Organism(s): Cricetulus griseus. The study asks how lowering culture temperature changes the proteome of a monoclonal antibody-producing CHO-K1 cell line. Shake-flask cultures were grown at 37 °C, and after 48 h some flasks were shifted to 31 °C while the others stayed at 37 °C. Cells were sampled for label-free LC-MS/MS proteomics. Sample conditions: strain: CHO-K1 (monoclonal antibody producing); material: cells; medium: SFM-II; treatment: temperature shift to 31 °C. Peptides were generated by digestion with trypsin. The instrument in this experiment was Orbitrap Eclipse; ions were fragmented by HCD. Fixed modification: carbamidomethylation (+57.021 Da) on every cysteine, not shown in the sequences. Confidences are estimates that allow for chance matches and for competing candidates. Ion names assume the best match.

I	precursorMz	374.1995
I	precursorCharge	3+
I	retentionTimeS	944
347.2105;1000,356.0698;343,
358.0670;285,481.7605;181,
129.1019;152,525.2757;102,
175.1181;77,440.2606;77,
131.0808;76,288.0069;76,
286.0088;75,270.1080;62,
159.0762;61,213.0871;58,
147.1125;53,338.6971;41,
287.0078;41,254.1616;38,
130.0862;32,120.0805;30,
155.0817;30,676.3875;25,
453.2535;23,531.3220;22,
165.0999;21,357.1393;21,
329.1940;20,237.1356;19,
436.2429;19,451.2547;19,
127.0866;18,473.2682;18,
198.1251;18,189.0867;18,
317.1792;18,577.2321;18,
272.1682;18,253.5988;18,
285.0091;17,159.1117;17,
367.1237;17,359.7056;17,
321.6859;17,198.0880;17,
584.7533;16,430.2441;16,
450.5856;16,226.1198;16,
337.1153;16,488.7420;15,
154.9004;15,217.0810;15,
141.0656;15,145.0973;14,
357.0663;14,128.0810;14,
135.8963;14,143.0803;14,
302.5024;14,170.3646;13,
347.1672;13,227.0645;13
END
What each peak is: {"175.1181": "y1", "440.2606": "y4", "347.2105": "y6(2+)", "453.2535": "y8(2+)", "302.5024": "y8(3+)", "481.7605": "y9(2+)", "525.2757": "y10(2+)", "159.0762": "b2", "676.3875": "y6-17", "338.6971": "y6-17(2+)", "141.0656": "b2-18", "198.0880": "b3-18", "131.0808": "a2", "127.0866": "int(GP-28)", "155.0817": "int(GP)", "213.0871": "int(PD)", "254.1616": "int(PR)", "270.1080": "int(GPD)", "357.1393": "int(SGPD)"}
Top candidate: ASGPDPRPPAR (confident, 99%)
Elemental formula: C47H77N17O15
Monoisotopic mass: 1119.5785 Da
Cleavages seen: 6 of 10
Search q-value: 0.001
From protein: BSD domain containing 1 (Bsdc1, G3H940)
Organism: Cricetulus griseus
Residues the ladder does not order: P4-D5, P6-R7, P8-A10